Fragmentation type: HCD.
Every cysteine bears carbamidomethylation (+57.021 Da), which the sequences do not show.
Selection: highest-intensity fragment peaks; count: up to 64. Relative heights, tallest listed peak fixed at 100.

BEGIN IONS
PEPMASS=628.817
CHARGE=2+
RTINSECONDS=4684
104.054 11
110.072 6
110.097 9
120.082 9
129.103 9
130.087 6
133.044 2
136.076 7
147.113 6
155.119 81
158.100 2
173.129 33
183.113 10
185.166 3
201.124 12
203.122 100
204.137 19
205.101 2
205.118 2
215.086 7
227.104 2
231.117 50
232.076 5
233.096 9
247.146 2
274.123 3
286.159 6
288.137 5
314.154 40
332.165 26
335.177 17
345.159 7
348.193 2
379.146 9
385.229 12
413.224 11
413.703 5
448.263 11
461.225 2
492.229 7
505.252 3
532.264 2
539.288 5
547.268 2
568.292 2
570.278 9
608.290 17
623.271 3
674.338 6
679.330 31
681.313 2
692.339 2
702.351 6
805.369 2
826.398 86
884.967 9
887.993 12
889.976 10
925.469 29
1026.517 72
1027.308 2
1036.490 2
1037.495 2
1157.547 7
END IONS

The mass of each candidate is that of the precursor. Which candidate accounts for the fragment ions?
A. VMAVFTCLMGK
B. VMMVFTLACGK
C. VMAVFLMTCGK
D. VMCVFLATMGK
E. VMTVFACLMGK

VMTVFACLMGK, listed as E.

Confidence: 99%
Peak labels: 147.11 is y(1), 204.14 is y(2), 335.18 is y(3), 448.26 is y(4), 608.29 is y(5), 679.33 is y(6), 826.40 is y(7), 413.70 is y(7)^2, 925.47 is y(8), 1026.52 is y(9), 1157.55 is y(10), 231.12 is b(2), 332.17 is b(3), 129.10 is y(1)-H2O, 130.09 is y(1)-NH3, 505.25 is y(9)-NH3^2, 570.28 is y(10)-H2O^2, 314.15 is b(3)-H2O, 413.22 is b(4)-H2O, 203.12 is a(2), 173.13 is int TV-CO, 183.11 is int TV-H2O, 201.12 is int TV, 205.10 is int MT-CO, 215.09 is int MT-H2O, 232.08 is int AC, 233.10 is int MT, 247.15 is int VF, 274.12 is int CL, 345.16 is int ACL, 348.19 is int TVF, 379.15 is int FAC, 492.23 is int FACL, 104.05 is imm M, 120.08 is imm F, 133.04 is imm C(cam)